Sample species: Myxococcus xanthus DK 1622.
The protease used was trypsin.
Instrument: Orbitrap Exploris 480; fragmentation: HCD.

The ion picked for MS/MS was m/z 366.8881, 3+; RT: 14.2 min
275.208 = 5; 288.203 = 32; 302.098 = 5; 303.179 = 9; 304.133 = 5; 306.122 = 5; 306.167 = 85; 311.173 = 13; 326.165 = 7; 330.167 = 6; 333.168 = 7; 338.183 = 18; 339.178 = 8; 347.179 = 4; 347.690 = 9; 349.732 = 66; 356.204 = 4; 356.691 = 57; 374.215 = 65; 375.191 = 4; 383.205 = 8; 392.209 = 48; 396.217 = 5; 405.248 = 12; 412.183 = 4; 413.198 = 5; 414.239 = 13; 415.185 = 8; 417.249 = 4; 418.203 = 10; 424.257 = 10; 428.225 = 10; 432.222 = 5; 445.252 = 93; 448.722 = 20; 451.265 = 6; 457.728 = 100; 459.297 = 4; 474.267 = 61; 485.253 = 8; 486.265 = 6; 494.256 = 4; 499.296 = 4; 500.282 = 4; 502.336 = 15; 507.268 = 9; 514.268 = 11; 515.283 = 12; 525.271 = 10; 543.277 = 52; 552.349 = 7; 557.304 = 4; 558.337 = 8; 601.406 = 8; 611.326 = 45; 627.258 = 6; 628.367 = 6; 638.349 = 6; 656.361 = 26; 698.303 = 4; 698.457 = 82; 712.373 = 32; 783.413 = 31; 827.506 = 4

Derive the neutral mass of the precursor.
M = (m/z − 1.00728) × 3 = 1097.642 Da.

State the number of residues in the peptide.
The peptide has 10 residues.

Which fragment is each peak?
y2 = 275.208; y6(2+) = 349.732; y7-18(2+) = 405.248; y4 = 502.336; y5 = 601.406; y6 = 698.457; y7 = 827.506

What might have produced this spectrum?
{"ALSEPVNIKK": "very high, 98%"}
Another precursor seems to contribute: ALMATHGELR/3 at m/z 366.86, with y2 = 288.203; y3 = 417.249; y4 = 474.267; y5 = 611.326; y6 = 712.373; y7 = 783.413